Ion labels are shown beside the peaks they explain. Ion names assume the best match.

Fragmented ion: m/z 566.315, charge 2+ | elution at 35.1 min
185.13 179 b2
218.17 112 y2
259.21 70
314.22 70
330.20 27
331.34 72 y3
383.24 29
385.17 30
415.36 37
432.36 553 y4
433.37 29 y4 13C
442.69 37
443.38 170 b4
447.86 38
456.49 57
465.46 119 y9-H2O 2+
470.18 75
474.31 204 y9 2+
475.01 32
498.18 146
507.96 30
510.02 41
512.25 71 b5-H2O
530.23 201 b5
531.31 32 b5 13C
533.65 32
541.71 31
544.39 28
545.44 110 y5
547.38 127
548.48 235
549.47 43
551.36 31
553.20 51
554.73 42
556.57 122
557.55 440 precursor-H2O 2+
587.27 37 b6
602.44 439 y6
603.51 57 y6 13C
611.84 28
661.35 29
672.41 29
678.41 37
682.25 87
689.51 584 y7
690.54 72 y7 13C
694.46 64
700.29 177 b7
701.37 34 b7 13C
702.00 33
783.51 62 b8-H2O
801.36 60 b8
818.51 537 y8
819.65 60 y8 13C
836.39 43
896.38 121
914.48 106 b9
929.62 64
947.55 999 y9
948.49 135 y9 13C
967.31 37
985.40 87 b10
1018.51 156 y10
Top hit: LAEESGITIAK
Assignment confidence: very high
Not ruled out: none
Mods: none | Elemental formula: C49H86N12O18 | Calculated monoisotopic mass: 1130.6183 Da | Bonds covered: 10 of 10

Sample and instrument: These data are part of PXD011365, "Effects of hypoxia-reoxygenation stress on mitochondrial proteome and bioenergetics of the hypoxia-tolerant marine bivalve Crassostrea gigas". The sample was taken from Magallana gigas. Sample details: material: gill mitochondria. The digesting enzyme was trypsin. Fragmentation was carried out by CID. Fragments were measured at unit resolution, so match them within 0.5 m/z.